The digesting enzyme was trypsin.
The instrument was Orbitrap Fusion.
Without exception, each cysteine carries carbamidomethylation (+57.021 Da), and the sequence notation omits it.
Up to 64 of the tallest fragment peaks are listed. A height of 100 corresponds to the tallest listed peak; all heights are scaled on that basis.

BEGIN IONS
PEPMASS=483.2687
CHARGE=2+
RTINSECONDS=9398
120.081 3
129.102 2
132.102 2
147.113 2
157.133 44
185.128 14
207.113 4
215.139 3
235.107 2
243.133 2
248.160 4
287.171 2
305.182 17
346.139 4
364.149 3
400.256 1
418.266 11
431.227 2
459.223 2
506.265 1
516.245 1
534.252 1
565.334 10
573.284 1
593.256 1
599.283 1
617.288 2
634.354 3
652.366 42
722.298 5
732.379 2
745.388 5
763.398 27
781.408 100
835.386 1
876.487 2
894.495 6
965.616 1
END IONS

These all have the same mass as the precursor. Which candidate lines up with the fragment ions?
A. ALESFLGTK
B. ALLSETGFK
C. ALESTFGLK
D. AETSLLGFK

A, sequence ALESFLGTK.

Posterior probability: 0.99
Fragment matches:
ion	m/z
y7	781.408
a2	157.133
y6	652.366
y7-H2O	763.398
y3	305.182
b2	185.128
y4	418.266
y5	565.334
y8	894.495
ESF-H2O internal	346.139
SF-CO internal	207.113
y2	248.160
ESF internal	364.149
imm(F)	120.081
LE-CO internal	215.139
y6-H2O	634.354
y1-H2O	129.102
LE internal	243.133
y1	147.113
y3-H2O	287.171
SF internal	235.107
y8-H2O	876.487
y4-H2O	400.256